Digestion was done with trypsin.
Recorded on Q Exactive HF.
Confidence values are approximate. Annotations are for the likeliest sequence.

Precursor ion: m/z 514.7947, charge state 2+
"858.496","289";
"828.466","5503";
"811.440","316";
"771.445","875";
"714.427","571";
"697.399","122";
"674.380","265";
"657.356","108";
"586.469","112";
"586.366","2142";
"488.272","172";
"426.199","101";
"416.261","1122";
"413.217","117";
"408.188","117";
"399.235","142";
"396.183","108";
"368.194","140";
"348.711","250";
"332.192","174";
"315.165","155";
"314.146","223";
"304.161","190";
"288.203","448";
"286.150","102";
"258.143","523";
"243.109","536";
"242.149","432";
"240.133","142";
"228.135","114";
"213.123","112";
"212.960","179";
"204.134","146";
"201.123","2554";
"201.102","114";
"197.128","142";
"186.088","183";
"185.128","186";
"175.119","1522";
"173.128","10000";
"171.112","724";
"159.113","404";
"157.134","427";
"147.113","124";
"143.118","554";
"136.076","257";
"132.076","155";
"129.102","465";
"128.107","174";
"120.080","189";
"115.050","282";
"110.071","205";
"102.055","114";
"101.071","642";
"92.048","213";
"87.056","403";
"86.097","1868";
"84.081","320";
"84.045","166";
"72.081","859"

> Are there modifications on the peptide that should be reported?
The answer is no.

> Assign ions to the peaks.
72.081 is immonium V, 84.045 is immonium Q-NH3, 86.097 is immonium L/I, 87.056 is int(GG-CO), 101.071 is immonium Q, 115.050 is int(GG), 143.118 is int(LG-CO), 171.112 is int(LG), 173.128 is a_2, 175.119 is y_1, 186.088 is int(GQ), 201.123 is b_2, 228.135 is int(VQ), 240.133 is b_3-H2O, 242.149 is int(QI), 243.109 is int(GGQ), 258.143 is b_3, 288.203 is y_2, 314.146 is int(GGQA), 315.165 is b_4, 399.235 is y_3-NH3, 416.261 is y_3, 426.199 is b_5-NH3, 586.366 is y_5, 697.399 is y_6-NH3, 714.427 is y_6, 771.445 is y_7, 811.440 is y_8-NH3, 828.466 is y_8

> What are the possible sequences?
SLGGQAVQIR 99%

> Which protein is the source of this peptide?
Scinderin (SCIN, Q28046), residues 463 to 472.

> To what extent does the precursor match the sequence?
Calculated m/z: 514.7960; error: -2.5 ppm.

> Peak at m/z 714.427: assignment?
m/z 714.427 = y_6; the last 6 residues (QAVQIR), charge 1+.

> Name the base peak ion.
The peak at m/z 173.128 is assigned to a_2, which represents the first 2 residues (SL), charge 1+, minus CO.